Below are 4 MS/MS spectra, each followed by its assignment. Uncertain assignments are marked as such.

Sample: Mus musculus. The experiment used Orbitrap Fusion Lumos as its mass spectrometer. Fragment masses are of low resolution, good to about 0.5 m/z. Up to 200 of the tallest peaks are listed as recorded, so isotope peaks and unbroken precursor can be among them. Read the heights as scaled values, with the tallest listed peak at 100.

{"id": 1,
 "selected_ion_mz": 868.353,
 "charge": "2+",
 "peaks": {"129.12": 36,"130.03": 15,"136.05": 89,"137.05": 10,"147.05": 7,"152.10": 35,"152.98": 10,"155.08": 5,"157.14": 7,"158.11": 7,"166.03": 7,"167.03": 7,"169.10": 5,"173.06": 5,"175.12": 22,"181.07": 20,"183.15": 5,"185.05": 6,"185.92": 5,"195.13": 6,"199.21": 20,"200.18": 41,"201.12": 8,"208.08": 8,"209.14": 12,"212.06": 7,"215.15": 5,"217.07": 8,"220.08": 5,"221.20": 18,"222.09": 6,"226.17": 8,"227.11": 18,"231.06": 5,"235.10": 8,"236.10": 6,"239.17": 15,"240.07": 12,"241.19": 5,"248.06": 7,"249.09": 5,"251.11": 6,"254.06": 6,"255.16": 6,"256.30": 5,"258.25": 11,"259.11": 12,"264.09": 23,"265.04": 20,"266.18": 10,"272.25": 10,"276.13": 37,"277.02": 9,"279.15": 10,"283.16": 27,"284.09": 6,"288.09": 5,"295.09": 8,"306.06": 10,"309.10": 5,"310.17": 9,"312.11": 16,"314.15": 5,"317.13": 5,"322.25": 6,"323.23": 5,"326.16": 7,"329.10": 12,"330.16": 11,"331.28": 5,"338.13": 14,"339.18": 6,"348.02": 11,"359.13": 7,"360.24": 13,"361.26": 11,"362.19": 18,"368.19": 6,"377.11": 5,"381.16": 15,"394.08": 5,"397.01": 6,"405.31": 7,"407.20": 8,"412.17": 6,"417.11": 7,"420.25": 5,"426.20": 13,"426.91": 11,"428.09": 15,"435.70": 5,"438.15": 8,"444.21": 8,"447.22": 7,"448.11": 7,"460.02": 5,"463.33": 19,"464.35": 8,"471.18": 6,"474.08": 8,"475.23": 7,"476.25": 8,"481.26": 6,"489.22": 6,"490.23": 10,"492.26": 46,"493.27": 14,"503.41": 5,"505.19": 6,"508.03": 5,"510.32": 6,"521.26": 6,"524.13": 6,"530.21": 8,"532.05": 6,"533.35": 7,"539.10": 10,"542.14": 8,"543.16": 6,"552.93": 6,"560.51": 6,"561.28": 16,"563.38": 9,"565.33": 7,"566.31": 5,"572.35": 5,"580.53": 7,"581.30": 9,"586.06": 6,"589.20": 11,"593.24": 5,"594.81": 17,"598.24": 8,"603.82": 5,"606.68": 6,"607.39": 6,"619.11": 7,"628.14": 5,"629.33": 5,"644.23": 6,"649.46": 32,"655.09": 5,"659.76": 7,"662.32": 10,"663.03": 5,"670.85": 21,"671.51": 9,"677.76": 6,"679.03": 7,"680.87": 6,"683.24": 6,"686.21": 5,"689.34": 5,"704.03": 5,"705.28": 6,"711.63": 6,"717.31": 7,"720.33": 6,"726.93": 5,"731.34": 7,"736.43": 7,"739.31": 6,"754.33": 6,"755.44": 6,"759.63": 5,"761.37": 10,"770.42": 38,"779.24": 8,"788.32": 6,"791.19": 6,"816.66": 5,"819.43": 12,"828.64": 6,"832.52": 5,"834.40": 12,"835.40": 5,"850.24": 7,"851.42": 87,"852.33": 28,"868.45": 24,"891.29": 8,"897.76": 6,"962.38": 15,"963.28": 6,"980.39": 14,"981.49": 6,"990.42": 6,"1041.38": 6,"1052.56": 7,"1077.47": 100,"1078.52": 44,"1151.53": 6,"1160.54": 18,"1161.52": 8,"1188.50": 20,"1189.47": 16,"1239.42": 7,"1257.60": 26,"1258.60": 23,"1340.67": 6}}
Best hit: AKT[+79.9663]PT[+79.9663]PEPFDSETR
Assignment confidence: 0.99
PTMs: phosphorylation on T3 and phosphorylation on T5
Formula: C68H108N18O31P2
Intensity explained: 29%
From protein: Nuclear receptor-binding protein 2 (Nrbp2, Q91V36)
Protein positions: 405-418
Protein's organism: Mus musculus
Order not shown by the fragments: A1-K2, P4-T5
Explained peaks: y1 (175.12), y2 (276.13), y3 (405.31), y4 (492.26), y5 (607.39), y6 (754.33), y7 (851.42), y7^2 (426.20), y8 (980.39), y9 (1077.47), b2 (200.18), b3 (381.16), y1-H2O (157.14), y1-NH3 (158.11), y2-NH3 (259.11), y7-NH3 (834.40), y10-H3PO4 (1160.54), y11-H3PO4 (1257.60), b2-NH3 (183.15), b3-H3PO4 (283.16), b5-H3PO4 (561.28), b6-NH3 (739.31), precursor-H3PO4^2 (819.43), y4 M+1 (493.27), y7-NH3 M+1 (835.40), y7 M+1 (852.33), y8 M+1 (981.49), y9 M+1 (1078.52), y10-H3PO4 M+1 (1161.52)

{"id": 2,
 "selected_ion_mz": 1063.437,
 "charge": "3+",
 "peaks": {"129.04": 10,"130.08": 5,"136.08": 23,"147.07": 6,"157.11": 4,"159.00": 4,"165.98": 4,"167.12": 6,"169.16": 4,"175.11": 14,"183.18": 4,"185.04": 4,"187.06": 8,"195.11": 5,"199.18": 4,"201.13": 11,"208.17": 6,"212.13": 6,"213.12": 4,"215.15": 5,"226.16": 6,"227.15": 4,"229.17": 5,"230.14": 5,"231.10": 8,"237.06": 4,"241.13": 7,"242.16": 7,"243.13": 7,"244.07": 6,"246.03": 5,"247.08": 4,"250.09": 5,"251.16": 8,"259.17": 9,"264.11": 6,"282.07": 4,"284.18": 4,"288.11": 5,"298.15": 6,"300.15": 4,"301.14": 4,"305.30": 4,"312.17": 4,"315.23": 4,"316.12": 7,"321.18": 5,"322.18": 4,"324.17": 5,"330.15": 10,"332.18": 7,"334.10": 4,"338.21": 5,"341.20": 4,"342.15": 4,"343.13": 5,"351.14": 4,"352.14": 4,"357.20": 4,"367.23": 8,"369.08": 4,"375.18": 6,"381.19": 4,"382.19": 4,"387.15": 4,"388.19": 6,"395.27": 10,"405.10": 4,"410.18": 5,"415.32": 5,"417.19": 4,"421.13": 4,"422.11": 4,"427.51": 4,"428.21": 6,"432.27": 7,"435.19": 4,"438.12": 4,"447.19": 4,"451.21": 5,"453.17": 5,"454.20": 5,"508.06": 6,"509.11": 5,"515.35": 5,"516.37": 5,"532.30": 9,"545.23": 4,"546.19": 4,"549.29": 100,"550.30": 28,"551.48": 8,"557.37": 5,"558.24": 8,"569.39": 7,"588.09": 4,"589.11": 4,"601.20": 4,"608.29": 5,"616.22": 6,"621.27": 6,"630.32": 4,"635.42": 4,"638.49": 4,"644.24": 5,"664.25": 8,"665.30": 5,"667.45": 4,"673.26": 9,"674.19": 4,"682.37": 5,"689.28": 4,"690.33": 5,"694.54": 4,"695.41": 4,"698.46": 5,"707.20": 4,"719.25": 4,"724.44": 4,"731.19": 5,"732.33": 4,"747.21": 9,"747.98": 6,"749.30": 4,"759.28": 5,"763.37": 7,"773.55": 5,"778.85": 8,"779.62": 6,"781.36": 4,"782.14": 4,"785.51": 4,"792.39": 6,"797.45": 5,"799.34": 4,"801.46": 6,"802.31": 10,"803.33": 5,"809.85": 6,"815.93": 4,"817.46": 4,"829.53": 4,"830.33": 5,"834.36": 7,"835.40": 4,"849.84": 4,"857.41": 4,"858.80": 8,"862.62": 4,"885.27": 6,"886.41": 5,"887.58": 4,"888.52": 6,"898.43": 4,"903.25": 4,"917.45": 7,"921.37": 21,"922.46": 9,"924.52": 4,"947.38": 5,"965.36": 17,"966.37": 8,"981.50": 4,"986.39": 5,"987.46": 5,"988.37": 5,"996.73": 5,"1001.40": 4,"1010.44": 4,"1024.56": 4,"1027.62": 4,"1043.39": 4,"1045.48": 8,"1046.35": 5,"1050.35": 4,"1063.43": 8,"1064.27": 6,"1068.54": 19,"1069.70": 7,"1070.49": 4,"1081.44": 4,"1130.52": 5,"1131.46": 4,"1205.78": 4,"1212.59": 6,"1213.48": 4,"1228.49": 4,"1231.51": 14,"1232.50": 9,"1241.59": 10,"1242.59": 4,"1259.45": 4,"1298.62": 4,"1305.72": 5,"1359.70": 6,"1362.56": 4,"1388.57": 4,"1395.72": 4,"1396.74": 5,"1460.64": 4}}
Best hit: SAVHYDEDS[+79.9663]GSEEETLQYFSAVDPNYR
Assignment confidence: 0.45
Also possible: SAVHYDEDSGS[+79.9663]EEETLQYFSAVDPNYR [0.35]; SAVHYDEDSGSEEET[+79.9663]LQYFSAVDPNYR [0.20]
Too few site-determining ions to place the modification firmly.
From protein: Autophagy-related protein 2 homolog B (Atg2b, Q80XK6)
Protein positions: 1007-1033
Protein's organism: Mus musculus
Explained peaks, assuming the first: y1 (175.11), y2 (338.21), y4 (549.29), y5 (664.25), y6 (763.37), y7 (834.36), y8 (921.37), y9 (1068.54), y10 (1231.51), y11 (1359.70), b2 (159.00), b4 (395.27), b5 (558.24), b6 (673.26), b7 (802.31), b11 (1228.49), b15^2 (858.80), y4-NH3 (532.30), b9-H3PO4 (986.39), b10-H3PO4 (1043.39), b12-H3PO4 (1259.45), b14-H3PO4^2 (759.28), a3 (230.14), a4 (367.23), y13-NH3^2 or y13-H2O^2 (778.85), imm. Y (136.08), y4 M+1 (550.30), b6 M+1 (674.19), b7 M+1 (803.33), y7 M+1 (835.40), y8 M+1 (922.46), y9 M+1 (1069.70), y10 M+1 (1232.50)

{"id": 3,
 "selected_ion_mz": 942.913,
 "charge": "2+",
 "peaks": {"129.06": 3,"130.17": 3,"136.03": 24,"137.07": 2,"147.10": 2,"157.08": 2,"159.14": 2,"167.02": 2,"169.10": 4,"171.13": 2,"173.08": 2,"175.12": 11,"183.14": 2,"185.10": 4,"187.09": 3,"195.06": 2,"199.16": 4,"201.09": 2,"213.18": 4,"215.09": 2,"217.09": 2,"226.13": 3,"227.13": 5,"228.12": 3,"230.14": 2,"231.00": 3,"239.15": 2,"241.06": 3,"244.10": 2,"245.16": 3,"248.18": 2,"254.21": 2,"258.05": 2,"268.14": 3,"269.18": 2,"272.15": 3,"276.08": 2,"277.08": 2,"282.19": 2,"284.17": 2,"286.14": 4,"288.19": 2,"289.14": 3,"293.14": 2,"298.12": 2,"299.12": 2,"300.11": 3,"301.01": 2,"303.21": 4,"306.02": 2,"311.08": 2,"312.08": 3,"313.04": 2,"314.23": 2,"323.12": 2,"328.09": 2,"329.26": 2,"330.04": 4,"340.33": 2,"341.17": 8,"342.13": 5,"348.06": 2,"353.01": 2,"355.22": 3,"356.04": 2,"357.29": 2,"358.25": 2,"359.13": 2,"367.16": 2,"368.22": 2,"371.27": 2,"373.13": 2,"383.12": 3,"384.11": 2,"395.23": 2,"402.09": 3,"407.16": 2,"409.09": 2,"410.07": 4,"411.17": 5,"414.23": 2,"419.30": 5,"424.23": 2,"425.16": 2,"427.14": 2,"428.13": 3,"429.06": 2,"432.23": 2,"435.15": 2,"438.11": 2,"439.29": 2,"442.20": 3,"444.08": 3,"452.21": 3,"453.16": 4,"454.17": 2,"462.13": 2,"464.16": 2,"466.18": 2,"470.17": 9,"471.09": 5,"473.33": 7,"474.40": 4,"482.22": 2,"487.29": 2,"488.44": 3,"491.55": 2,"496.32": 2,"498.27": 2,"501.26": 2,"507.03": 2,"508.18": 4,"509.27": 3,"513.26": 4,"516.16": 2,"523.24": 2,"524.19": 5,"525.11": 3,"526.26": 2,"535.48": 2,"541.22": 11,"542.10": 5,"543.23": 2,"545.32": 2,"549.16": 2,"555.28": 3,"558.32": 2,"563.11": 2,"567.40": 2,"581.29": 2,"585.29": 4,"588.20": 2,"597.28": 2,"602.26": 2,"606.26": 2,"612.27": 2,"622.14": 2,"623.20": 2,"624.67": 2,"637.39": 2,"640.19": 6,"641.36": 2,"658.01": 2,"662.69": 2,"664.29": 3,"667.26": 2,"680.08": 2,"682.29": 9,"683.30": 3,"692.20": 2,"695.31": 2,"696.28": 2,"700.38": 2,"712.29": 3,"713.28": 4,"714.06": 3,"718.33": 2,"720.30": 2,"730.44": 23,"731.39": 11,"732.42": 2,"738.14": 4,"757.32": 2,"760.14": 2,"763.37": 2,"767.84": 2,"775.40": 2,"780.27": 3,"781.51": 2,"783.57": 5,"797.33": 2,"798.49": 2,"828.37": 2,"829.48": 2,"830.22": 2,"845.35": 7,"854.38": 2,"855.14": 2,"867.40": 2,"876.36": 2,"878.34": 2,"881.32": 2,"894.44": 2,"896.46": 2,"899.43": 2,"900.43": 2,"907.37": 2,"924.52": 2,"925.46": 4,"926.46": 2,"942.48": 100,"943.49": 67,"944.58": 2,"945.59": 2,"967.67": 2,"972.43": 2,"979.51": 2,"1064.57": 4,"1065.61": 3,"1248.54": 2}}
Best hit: LTPEDS[+79.9663]PALTPPS[+79.9663]PFR
Assignment confidence: 0.70
Also possible: LT[+79.9663]PEDSPALTPPS[+79.9663]PFR [0.25]
Too few site-determining ions to place the modification firmly.
From protein: Metabotropic glutamate receptor 1 (Grm1, P97772)
Protein positions: 1142-1157
Protein's organism: Mus musculus
Explained peaks, assuming the first: y1 (175.12), y3 (419.30), y6 (780.27), y7 (881.32), b2 (215.09), b3 (312.08), y1-H2O (157.08), y5-H3PO4 (585.29), y6-H3PO4 (682.29), y6-NH3 (763.37), y8-H3PO4 (896.46), y9-H3PO4 (967.67), y10-H3PO4 (1064.57), a2 (187.09), a3 (284.17), a6 (695.31)

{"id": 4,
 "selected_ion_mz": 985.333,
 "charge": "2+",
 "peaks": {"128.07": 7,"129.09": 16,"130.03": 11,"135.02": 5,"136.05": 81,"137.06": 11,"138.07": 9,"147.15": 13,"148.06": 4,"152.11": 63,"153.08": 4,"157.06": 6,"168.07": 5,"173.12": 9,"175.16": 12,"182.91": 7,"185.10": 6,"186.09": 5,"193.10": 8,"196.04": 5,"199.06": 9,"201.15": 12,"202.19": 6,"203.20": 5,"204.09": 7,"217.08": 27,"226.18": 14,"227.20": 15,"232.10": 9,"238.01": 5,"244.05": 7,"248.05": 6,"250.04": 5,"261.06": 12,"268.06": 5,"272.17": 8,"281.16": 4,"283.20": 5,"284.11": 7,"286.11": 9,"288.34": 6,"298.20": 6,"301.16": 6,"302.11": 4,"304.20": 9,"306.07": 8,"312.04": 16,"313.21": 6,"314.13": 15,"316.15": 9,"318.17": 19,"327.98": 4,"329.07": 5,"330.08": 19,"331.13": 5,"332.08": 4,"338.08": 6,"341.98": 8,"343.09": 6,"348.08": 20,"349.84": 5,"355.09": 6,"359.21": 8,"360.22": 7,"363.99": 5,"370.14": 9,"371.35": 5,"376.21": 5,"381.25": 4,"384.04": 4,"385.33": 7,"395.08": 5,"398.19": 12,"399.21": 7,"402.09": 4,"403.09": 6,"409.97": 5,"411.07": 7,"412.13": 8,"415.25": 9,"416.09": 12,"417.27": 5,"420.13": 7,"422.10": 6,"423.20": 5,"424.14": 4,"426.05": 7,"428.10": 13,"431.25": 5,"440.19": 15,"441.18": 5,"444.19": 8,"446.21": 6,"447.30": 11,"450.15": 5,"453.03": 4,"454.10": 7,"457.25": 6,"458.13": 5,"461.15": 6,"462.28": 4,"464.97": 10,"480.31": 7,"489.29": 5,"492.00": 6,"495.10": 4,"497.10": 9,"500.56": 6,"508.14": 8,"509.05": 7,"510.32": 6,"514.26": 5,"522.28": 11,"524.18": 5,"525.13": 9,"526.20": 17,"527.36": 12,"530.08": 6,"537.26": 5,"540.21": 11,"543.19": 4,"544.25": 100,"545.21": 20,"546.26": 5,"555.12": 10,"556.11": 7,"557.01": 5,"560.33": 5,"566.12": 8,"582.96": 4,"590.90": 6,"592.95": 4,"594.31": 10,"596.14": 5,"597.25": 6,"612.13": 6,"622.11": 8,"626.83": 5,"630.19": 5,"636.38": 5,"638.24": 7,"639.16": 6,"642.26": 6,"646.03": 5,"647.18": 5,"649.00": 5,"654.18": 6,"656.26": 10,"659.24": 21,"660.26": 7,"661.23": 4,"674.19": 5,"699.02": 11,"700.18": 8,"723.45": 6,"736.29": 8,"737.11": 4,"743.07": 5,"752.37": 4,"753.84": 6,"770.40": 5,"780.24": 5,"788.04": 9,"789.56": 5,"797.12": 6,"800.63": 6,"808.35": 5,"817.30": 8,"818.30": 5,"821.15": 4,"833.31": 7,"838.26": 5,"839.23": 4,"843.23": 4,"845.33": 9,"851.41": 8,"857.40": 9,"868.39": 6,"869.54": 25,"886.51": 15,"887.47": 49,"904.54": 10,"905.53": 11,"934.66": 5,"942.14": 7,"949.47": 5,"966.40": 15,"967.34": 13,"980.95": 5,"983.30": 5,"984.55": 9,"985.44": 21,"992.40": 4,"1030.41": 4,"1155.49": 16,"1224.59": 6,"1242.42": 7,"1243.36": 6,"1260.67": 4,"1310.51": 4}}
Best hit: VTDS[+79.9663]ESGDSS[+79.9663]GEDPEGNK
Assignment confidence: 0.30
Also possible: VTDS[+79.9663]ESGDS[+79.9663]SGEDPEGNK [0.30]; VTDS[+79.9663]ES[+79.9663]GDSSGEDPEGNK [0.20]; VTDSES[+79.9663]GDSS[+79.9663]GEDPEGNK [0.05]; other [0.15]
Too few site-determining ions to place the modification firmly.
From protein: Protein capicua homolog (Cic, Q924A2)
Protein positions: 1378-1395
Protein's organism: Mus musculus
Explained peaks, assuming the first: y1 (147.15), y2 (261.06), y3 (318.17), y4 (447.30), y5 (544.25), y6 (659.24), y8 (845.33), b2 (201.15), b3 (316.15), b5 (612.13), b6 (699.02), y1-H2O (129.09), y5-H2O (526.20), b3-H2O (298.20), b5-H3PO4 (514.26), b5-H2O (594.31), a2 (173.12), a8 (843.23), y5 M+1 (545.21), y6 M+1 (660.26)